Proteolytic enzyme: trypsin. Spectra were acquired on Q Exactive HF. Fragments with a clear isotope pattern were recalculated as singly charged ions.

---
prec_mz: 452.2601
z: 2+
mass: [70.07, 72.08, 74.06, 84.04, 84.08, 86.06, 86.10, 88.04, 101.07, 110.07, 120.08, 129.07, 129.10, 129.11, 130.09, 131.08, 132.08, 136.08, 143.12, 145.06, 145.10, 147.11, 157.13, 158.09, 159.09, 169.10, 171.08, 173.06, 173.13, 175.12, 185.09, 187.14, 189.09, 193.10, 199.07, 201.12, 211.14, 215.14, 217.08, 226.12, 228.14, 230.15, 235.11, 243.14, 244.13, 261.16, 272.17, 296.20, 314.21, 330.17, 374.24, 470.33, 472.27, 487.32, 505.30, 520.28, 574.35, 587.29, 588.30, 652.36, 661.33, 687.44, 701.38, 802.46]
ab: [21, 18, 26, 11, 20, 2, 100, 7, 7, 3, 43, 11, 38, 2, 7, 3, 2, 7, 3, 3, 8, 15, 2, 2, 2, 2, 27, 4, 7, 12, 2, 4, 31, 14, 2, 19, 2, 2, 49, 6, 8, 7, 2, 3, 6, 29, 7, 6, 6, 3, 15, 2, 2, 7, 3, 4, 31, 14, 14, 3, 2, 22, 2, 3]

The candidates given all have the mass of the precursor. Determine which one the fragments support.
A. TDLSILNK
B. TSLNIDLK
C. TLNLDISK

Best fit: A
In terms of matched b and y ions, the counts are 9 for A, 3 for B and 3 for C.

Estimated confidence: confident, 99%
Assignments: 86.10 (imm(L/I)) | 217.08 (b2) | 129.10 (y1-H2O) | 574.35 (y5) | 189.09 (a2) | 261.16 (y2) | 74.06 (a1) | 687.44 (y6) | 84.08 (imm(K-NH3)) | 201.12 (int LS) | 147.11 (y1) | 374.24 (y3) | 173.13 (int LS-CO) | 487.32 (y4) | 88.04 (imm(D)) | 130.09 (y1-NH3) | 296.20 (int LSI-H2O) | 244.13 (y2-NH3) | 314.21 (int LSI) | 802.46 (y7) | 330.17 (b3) | 243.14 (y2-H2O) | 199.07 (b2-H2O)